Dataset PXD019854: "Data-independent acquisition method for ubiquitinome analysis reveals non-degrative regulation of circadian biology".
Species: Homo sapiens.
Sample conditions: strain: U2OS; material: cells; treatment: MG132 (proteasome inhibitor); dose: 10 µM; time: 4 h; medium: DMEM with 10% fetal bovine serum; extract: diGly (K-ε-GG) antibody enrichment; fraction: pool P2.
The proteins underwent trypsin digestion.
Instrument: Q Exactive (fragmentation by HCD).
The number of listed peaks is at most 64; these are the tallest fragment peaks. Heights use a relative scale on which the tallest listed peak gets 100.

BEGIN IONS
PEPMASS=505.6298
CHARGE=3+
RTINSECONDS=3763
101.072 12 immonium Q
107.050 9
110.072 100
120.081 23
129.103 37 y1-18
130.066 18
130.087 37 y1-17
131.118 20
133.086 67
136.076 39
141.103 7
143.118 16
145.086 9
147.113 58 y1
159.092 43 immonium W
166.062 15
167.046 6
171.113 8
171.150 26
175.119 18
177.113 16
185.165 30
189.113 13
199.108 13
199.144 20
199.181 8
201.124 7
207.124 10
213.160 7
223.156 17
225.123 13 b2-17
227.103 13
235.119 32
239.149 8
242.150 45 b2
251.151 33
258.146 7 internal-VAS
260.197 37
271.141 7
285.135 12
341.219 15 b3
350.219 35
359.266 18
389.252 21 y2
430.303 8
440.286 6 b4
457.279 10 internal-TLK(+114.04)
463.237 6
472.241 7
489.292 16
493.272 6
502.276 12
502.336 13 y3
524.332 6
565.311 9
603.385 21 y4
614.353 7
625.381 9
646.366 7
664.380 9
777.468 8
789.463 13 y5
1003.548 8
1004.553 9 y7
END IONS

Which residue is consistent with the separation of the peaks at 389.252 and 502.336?
The separation is 113.084, consistent with leucine or isoleucine (L/I) at residue mass 113.084.

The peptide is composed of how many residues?
12 residues.

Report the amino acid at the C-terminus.
K (lysine).

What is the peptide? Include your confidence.
LQVVASQWTLK(+114.04)K
Match confidence: secure, 99%
Not ruled out: none

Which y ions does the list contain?
y1, y2, y3, y4, y5 and y7.

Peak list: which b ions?
b2, b3 and b4.

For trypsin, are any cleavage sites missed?
The peptide contains none.